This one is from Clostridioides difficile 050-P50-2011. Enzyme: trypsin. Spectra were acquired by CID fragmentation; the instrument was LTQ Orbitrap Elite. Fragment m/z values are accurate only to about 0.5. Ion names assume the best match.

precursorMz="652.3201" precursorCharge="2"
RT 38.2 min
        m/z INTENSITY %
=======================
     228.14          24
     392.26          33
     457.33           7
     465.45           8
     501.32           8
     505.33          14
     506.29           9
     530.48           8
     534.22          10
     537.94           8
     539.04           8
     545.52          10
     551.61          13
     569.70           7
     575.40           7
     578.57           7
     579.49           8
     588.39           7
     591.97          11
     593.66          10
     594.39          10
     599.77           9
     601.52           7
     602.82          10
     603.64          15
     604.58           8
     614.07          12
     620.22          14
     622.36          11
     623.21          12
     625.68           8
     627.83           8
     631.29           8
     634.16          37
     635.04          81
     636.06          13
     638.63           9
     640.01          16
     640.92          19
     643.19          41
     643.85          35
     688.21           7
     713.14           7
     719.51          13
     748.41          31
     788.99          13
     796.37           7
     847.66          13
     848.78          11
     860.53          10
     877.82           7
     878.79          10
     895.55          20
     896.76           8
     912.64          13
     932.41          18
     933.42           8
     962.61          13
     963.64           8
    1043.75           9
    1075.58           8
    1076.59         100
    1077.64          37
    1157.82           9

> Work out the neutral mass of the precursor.
The neutral mass is 1302.626 Da, from (m/z − 1.00728) × 2.

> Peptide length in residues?
11 residues long.

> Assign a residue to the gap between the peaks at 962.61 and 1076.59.
The gap comes to 113.98. The residue that fits is asparagine (N), residue mass 114.04.

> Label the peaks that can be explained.
392.26 y3 +MNK | 505.33 y4 +I | 634.16 y5 +E | 748.41 y6 +N | 847.66 y7 +V | 962.61 y8 +D | 1076.59 y9 +N | 539.04 y9^2 | 602.82 y10^2 +Q | 228.14 b2 +VQ | 457.33 b4 +ND | 912.64 b8 | 895.55 b8-17 | 643.19 parent-18^2 | 963.64 y8+i | 1077.64 y9+i

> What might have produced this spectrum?
VQNDVNEIMNK
Reliability: 99%

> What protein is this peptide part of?
Lipoprotein (SAMEA1710456_00596, A0AAX3GX70), residues 44 to 54 (shared; other genes: 3).